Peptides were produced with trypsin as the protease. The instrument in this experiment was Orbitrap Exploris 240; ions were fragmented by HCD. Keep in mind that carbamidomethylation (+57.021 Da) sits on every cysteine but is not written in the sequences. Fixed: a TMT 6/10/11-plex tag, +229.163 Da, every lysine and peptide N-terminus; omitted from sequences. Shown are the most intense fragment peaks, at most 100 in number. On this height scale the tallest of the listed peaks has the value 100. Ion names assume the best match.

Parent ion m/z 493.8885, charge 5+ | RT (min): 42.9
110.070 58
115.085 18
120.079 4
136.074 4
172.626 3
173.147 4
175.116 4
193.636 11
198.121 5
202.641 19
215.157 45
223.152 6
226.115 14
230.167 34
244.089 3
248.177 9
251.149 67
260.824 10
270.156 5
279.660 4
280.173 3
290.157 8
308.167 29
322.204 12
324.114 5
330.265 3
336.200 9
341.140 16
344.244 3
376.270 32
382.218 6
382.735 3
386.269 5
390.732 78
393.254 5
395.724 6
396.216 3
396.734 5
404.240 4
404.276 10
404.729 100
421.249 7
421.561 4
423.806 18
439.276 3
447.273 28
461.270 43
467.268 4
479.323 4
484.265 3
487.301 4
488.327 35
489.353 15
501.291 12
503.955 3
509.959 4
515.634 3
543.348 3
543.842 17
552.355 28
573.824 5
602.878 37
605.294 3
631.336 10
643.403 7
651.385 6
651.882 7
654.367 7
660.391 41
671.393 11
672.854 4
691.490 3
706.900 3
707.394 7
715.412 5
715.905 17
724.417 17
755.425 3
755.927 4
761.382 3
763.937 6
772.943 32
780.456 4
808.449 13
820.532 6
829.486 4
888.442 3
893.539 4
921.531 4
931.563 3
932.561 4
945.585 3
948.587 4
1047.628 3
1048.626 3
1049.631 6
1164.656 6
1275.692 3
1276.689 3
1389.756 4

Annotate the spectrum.
- 376.27: y1+ +K
- 489.35: y2+ +I
- 423.81: y3++ +K
- 488.33: y4++ +E
- 552.36: y5++ +Q
- 602.88: y6++ +T
- 660.39: y7++ +D
- 724.42: y8++ +Q
- 772.94: y9++ +P
- 515.63: y9+++
- 829.49: y10++ +L
- 386.27: b1+ +R
- 193.64: b1++
- 501.29: b2+ +N[Deamidated]
- 251.15: b2++
- 279.66: b3++ +G
- 671.39: b4+ +L
- 336.20: b4++
- 808.45: b5+ +H
- 404.73: b5++
- 270.16: b5+++
- 921.53: b6+ +L
- 461.27: b6++
- 573.82: b8++ +PQ
- 631.34: b9++ +D
- 479.32: y4-H2O++
- 543.35: y5-H2O++
- 543.84: y5-NH3++
- 651.39: y7-H2O++
- 651.88: y7-NH3++
- 715.41: y8-H2O++
- 715.91: y8-NH3++
- 763.94: y9-H2O++
- 484.27: b2-NH3+
- 654.37: b4-NH3+
- 395.72: b5-H2O++
- 396.22: b5-NH3++
- 672.85: b10-H2O++
- 643.40: a4+
- 780.46: a5+
- 893.54: a6+
- 198.12: int. PQ-CO
- 226.12: int. PQ
- 244.09: int. QD
- 308.17: int. GLH
- 341.14: int. PQD
- 421.25: int. GLHL
- 487.30: int. EK
- 110.07: imm H
- 230.17: cleaved tag

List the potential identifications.
RN[Deamidated]GLHLPQDTQEKIK [0.99]

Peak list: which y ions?
y1, y2, y3, y4, y5, y6, y7, y8, y9 and y10.

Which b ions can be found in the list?
b1, b2, b3, b4, b5, b6, b8 and b9.

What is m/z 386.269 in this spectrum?
m/z 386.269 is assigned as b1+, that is, the first residue (R), charge 1+.

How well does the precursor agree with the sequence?
Theoretical m/z = 493.8947, thus error = -12.5 ppm.